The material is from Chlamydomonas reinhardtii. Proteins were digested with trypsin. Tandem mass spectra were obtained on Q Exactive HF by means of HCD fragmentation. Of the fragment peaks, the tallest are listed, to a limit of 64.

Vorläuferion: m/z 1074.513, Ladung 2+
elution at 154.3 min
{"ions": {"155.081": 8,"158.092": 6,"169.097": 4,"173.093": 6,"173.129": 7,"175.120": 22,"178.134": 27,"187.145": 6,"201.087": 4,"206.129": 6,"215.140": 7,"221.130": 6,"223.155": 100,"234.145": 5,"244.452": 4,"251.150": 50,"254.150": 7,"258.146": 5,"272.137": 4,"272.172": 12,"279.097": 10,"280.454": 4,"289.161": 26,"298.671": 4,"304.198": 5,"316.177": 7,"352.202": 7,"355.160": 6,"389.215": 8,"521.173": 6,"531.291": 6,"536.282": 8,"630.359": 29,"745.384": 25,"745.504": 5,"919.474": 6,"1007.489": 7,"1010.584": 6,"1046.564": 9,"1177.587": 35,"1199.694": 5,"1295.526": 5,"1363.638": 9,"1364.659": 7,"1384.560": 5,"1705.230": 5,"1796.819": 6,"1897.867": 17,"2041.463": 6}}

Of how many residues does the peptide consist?
It contains 21 residues.

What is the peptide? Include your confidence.
HITFGGGDADGLFDDVLEGGR [99%]

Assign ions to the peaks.
y1-NH3	158.09
y1	175.12
int IT-CO	187.15
int IT	215.14
a2	223.16
b2	251.15
y3-NH3	272.14
y3	289.16
b3	352.20
y5	531.29
y6	630.36
y7	745.38
y9	1007.49
y11	1177.59
y13	1363.64
y18	1796.82
y19	1897.87

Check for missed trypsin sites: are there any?
Missed cleavages: none.

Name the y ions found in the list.
y1, y3, y5, y6, y7, y9, y11, y13, y18 and y19.

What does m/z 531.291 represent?
Ion y5 is the peak at m/z 531.291: the last 5 residues (LEGGR), charge 1+.